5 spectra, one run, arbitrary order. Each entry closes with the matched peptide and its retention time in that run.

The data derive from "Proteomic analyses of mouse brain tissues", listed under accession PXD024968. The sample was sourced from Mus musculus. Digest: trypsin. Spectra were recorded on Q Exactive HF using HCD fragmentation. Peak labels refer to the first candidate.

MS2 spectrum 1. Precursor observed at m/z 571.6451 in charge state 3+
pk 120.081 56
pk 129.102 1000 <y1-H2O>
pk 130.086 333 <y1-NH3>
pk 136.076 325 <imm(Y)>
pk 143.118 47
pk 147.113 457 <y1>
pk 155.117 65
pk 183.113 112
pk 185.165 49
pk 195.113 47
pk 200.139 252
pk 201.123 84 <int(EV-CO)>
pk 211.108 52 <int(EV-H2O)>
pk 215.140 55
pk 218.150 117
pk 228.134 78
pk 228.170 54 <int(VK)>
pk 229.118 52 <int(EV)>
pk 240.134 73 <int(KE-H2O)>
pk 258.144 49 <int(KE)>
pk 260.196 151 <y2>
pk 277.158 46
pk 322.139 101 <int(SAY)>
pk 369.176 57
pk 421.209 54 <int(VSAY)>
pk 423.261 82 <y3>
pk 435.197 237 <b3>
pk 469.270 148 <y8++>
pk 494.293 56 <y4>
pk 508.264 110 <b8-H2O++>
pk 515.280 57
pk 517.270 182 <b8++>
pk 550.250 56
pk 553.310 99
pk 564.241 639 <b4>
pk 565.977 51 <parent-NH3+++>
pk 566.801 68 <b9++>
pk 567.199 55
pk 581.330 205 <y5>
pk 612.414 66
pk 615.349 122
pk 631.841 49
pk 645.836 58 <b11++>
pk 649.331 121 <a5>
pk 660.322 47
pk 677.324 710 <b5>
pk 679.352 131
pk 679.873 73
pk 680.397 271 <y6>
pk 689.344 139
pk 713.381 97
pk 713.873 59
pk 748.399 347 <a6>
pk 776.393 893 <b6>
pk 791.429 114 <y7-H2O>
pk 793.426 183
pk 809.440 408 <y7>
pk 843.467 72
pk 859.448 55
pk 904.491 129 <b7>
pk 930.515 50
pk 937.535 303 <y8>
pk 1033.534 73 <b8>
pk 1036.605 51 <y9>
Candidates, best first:
1. RYDEIVKEVSAYIK	99%
Eluted at 64.2 min

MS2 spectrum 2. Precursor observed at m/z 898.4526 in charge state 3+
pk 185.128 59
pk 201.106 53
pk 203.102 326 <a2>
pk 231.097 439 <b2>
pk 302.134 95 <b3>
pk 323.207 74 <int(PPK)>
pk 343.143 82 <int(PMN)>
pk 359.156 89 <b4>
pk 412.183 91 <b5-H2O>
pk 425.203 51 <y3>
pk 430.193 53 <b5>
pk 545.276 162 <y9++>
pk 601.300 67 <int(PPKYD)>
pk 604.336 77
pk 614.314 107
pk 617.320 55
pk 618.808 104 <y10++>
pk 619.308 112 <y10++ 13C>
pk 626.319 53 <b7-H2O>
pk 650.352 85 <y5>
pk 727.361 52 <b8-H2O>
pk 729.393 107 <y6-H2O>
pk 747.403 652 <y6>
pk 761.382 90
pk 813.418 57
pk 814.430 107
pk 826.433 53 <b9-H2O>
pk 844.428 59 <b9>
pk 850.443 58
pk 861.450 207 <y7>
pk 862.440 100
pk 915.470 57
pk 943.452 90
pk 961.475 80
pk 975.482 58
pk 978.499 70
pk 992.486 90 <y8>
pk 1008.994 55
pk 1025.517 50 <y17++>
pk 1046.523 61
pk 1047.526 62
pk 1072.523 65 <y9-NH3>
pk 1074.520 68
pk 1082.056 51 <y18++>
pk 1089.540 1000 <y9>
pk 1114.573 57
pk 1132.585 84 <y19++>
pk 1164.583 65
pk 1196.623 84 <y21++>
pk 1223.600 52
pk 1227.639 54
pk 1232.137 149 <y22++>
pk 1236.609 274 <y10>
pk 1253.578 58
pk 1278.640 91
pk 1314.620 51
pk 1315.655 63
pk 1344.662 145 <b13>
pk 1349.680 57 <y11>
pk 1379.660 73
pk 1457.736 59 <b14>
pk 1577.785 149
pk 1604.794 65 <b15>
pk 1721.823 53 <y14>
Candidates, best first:
1. TEAGATLTVKEDQIFPMNPPKYDK	99%
Eluted at 55.1 min

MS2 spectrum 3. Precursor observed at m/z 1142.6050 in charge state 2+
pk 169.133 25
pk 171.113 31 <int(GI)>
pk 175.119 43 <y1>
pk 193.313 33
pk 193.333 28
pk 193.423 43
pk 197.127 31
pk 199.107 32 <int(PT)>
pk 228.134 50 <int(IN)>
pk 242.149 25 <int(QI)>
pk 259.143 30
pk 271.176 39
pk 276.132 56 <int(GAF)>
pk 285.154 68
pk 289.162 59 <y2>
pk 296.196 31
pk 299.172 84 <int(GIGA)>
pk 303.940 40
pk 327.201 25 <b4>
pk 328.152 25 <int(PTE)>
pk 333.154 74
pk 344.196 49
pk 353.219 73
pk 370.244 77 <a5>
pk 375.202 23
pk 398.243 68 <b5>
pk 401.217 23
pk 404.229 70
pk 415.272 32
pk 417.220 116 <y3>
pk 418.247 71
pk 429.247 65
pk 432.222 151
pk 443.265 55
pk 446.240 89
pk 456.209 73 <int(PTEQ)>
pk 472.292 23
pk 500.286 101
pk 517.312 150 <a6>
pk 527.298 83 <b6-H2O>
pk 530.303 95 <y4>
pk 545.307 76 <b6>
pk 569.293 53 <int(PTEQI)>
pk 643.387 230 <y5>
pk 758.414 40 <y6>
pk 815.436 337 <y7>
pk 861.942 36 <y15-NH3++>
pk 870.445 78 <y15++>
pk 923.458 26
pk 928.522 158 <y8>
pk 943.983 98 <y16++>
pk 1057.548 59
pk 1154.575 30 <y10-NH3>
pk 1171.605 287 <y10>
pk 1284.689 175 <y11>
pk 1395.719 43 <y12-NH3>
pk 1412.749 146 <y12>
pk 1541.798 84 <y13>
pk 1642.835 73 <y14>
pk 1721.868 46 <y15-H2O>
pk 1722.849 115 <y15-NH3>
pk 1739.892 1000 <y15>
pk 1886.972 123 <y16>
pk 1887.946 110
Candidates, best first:
1. VGIGAFPTEQINEIGDLLQNR	99%
Eluted at 85.3 min

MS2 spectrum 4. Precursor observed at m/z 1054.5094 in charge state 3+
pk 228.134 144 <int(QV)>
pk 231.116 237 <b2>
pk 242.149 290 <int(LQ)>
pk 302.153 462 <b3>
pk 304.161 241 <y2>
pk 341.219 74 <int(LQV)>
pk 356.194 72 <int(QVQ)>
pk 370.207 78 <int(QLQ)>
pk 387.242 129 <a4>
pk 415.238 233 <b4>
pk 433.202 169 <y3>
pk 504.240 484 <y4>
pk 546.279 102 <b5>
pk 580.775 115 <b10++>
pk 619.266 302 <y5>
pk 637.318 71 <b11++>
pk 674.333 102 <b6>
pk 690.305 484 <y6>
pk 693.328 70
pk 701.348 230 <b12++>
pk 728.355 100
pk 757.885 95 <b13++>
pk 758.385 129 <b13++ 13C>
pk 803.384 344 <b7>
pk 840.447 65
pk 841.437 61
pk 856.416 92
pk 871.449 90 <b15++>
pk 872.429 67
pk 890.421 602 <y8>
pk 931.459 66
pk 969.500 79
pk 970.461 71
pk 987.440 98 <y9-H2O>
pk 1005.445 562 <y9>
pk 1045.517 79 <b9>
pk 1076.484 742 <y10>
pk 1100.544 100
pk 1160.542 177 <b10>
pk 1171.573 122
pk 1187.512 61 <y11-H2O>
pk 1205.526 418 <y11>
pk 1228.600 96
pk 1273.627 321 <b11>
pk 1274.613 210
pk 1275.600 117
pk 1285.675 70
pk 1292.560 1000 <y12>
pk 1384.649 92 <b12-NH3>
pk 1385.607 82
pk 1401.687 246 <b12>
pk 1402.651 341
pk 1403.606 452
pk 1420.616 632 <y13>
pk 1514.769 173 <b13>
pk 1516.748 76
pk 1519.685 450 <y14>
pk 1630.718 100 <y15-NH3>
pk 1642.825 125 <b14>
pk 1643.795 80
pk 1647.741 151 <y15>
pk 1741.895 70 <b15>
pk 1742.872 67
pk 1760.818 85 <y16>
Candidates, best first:
1. MVALMQEKNDLQLQVQSEADSLADAEER	99%
Eluted at 76.1 min

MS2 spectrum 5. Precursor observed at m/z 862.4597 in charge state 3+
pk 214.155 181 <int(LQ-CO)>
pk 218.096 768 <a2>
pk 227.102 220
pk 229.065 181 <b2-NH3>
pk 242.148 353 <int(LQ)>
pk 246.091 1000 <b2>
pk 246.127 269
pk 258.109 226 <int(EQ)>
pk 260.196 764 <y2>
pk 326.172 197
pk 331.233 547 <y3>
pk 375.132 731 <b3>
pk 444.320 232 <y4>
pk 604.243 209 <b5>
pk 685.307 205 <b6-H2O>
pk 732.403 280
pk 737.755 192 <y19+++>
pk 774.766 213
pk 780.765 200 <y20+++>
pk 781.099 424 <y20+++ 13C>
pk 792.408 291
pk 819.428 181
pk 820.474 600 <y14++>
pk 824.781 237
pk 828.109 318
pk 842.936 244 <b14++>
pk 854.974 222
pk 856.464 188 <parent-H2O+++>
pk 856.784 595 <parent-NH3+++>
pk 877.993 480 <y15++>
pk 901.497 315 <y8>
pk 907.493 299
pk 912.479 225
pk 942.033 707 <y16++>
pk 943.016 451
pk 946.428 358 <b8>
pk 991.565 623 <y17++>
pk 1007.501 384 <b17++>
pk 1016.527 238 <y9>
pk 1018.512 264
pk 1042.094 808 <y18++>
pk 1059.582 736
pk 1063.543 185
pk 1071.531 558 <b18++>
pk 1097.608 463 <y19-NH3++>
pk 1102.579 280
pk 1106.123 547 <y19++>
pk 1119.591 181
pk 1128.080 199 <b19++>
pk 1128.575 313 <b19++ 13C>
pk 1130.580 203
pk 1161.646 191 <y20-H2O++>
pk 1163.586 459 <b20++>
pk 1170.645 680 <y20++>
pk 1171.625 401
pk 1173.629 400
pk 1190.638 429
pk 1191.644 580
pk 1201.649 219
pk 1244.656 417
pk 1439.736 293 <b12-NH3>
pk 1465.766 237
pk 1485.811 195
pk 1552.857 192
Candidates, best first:
1. NMEQTVKDLQLRLDEAEQLALK	99%
Eluted at 79.7 min